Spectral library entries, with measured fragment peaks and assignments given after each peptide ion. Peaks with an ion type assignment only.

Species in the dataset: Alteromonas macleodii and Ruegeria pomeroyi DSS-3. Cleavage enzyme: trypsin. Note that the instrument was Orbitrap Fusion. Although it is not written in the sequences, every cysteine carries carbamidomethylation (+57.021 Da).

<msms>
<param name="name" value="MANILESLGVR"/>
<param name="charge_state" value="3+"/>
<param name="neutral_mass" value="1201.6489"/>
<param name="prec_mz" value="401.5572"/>
<peak_mz>157.097 158.093 173.129 175.090 175.119 186.087 200.139 201.123 203.086 228.134 274.188 299.172 314.182 317.128 331.208 430.211 444.294 531.325 642.356 660.367 755.440</peak_mz>
<ab>4 8 13 7 41 8 14 6 16 4 4 6 8 73 100 24 19 65 21 32 7</ab>
<annotation>"int. GV" "y1-17" "int. SL-28" "a2" "y1" "int. AN" "int. NI-28" "int. SL" "b2" "int. NI" "y2" "int. ANI" "y3-17" "b3" "y3" "b4" "y4" "y5" "y6-18" "y6" "y7-18"</annotation>
</msms>
P(correct): 99%